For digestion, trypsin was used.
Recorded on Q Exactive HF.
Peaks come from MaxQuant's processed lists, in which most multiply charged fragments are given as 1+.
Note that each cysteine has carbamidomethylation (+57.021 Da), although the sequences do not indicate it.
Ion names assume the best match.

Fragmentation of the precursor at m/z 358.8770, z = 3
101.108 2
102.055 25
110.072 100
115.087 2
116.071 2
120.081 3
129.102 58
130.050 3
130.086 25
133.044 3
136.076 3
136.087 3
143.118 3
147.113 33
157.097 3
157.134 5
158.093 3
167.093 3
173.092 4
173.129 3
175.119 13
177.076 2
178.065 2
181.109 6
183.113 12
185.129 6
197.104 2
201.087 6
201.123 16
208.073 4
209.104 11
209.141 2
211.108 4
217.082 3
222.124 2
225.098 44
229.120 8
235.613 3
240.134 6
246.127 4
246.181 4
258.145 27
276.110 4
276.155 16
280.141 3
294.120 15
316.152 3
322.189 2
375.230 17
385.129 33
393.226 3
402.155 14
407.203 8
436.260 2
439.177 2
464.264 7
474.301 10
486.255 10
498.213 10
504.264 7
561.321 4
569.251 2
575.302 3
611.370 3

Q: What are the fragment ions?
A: immonium H at 110.072 | y1 at 175.119 | b2 at 209.104 | y4 at 474.301 | b5 at 464.264 | a2 at 181.109 | b4 at 393.226 | internal-AAH at 280.141 | y5 at 611.370 | y1-NH3 at 158.093 | b3 at 322.189

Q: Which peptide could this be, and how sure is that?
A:
  HALAAHVTVR, probability 99%

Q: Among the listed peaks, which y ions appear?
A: y1, y4 and y5.

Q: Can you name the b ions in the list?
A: b2, b3, b4 and b5.

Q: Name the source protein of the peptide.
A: Sensor protein (narX, Q7WX77), residues 570 to 579.

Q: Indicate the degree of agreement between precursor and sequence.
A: That is an error of -0.2 ppm, since the calculated m/z is 358.8771.